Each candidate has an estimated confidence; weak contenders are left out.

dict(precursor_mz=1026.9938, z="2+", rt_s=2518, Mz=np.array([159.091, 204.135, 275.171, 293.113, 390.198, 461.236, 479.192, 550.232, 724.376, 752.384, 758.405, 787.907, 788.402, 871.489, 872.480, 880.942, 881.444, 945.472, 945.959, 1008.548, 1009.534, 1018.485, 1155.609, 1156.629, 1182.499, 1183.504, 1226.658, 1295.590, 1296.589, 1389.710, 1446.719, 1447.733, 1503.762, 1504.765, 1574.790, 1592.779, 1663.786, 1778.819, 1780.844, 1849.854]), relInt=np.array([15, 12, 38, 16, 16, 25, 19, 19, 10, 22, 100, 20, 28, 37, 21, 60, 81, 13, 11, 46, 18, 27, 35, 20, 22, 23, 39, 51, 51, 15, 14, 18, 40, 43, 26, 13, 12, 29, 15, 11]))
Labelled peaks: 204.14 = y2, 275.17 = y3, 390.20 = y4, 461.24 = y5, 758.41 = y8, 871.49 = y9, 1008.55 = y10, 1155.61 = y11, 1226.66 = y12, 1389.71 = y13, 1446.72 = y14, 1503.76 = y15, 752.38 = y15++, 1574.79 = y16, 787.91 = y16++, 880.94 = y17++, 945.47 = y18++, 293.11 = b2, 479.19 = b3, 550.23 = b4, 1182.50 = b10, 1295.59 = b11, 1663.79 = b15, 1778.82 = b16, 1849.85 = b17, 1018.49 = prec-NH3++, 159.09 = immonium W, 788.40 = y16++ isotope, 881.44 = y17++ isotope, 1183.50 = b10 isotope, 1296.59 = b11 isotope, 1447.73 = y14 isotope, 1504.77 = y15 isotope
Ranked matches:
1. YEWAGGYAFHLPTVADAGK [99%]
PTMs: none | Calculated mass: 2051.9741 Da | Bond coverage: 15 of 18 | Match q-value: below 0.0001 | From protein: Uncharacterized protein (FEAC_09450, A0A0D8FVC6) | Location: 651-669 | Organism: Ferrimicrobium acidiphilum | Termini: one end was not made by the enzyme

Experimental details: Organism(s): Ferrimicrobium acidiphilum DSM 19497. The sample: strain: DSM 19497; material: cells. Digestion was done with trypsin. Tandem mass spectra were obtained on Orbitrap Fusion by means of HCD fragmentation.